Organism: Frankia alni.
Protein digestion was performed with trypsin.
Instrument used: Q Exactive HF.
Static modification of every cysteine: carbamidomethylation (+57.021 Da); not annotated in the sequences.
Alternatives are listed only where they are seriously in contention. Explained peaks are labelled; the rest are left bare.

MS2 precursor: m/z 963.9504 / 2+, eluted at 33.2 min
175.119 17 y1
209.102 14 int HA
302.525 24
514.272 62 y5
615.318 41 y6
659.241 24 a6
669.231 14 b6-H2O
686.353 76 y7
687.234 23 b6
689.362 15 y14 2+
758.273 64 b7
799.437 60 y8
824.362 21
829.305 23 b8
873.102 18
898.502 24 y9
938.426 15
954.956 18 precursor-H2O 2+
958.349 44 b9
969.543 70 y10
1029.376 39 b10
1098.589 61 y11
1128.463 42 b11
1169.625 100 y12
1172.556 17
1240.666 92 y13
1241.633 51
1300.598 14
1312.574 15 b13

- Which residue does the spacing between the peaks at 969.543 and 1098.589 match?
  The residue matching the gap of 129.046 is glutamate (E), residue mass 129.043.

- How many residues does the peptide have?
  A total of 19 residues.

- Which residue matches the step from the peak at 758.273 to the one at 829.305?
  The spacing comes out at 71.032. That corresponds to alanine (A), residue mass 71.037.

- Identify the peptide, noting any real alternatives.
  MDDSTHAAEAVIATPAGNR [0.99]

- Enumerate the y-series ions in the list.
  y1, y5, y6, y7, y8, y9, y10, y11, y12, y13 and y14.

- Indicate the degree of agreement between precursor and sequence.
  A theoretical m/z of 963.9523 puts the error at -2.0 ppm.

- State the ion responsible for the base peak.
  The peak at m/z 1169.625 is y12: the last 12 residues (AEAVIATPAGNR), charge 1+.

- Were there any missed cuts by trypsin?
  The peptide contains none.